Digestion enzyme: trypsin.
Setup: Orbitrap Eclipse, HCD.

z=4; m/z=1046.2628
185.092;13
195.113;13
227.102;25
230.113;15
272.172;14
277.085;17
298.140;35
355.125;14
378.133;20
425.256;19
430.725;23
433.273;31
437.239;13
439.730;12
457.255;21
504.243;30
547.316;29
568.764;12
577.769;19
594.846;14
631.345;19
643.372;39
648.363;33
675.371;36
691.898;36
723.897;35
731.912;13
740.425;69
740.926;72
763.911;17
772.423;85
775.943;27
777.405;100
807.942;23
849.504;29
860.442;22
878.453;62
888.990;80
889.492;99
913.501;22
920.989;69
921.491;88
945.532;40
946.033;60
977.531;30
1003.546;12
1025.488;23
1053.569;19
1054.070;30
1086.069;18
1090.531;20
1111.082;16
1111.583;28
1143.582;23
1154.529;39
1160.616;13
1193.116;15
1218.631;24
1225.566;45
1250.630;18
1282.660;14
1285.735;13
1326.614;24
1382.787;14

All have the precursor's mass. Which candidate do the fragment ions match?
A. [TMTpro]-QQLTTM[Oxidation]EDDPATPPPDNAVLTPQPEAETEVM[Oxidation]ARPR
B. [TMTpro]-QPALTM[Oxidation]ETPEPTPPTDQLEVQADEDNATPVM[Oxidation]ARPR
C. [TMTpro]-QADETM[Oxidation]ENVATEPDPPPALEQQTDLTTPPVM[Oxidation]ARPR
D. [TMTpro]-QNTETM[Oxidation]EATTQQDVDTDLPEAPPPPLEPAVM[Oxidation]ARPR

The answer is [TMTpro]-QNTETM[Oxidation]EATTQQDVDTDLPEAPPPPLEPAVM[Oxidation]ARPR, option D.

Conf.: confident
What each peak is: 272.172 y2 | 913.501 y8 | 457.255 y8++ | 675.371 y12++ | 723.897 y13++ | 772.423 y14++ | 807.942 y15++ | 920.989 y17++ | 977.531 y18++ | 433.273 b1 | 547.316 b2 | 648.363 b3 | 777.405 b4 | 878.453 b5 | 1025.488 b6 | 1154.529 b7 | 1225.566 b8 | 1326.614 b9 | 849.504 y8-CH4SO | 425.256 y8-CH4SO++ | 1285.735 y12-CH4SO | 643.372 y12-CH4SO++ | 1382.787 y13-CH4SO | 691.898 y13-CH4SO++ | 740.425 y14-CH4SO++ | 763.911 y14-NH3++ | 775.943 y15-CH4SO++ | 888.990 y17-CH4SO++ | 945.532 y18-CH4SO++ | 860.442 b5-H2O | 1090.531 b7-CH4SO | 298.140 internal PEA | 378.133 internal ETM[Oxidation] | 437.239 internal PPLE | 631.345 internal PPPPLE | 740.926 y14-CH4SO++ M+1 | 889.492 y17-CH4SO++ M+1 | 921.491 y17++ M+1 | 946.033 y18-CH4SO++ M+1